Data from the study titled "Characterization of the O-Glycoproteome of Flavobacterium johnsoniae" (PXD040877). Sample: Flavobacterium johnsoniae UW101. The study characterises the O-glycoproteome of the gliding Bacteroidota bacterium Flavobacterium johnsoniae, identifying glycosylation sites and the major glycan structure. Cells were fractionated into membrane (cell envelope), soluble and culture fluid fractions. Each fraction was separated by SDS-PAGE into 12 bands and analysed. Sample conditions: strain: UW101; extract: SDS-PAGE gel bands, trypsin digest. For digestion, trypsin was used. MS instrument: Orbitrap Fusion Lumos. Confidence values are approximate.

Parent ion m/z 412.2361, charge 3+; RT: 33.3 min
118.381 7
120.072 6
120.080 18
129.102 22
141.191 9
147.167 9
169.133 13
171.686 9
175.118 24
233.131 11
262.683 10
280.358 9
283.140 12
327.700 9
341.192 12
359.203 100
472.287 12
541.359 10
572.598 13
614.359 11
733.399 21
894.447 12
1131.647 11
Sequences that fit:
* M[Oxidation]IIKFNIPSR [90%]
PTMs: oxidation on M1
Elemental formula: C56H95N15O14S
Calculated mass: 1233.6904 Da
Error: -3.1 ppm
Explained intensity: 53%
From protein: Large ribosomal subunit assembly factor BipA (bipA, A5FA32)
Species: Flavobacterium johnsoniae
Observed mass: 1233.686 Da
Fragment annotation:
* 120.08 = F immonium
* 175.12 = y1
* 233.13 = a2
* 341.19 = y3-H2O
* 359.20 = y3
* 472.29 = y4
* 733.40 = y6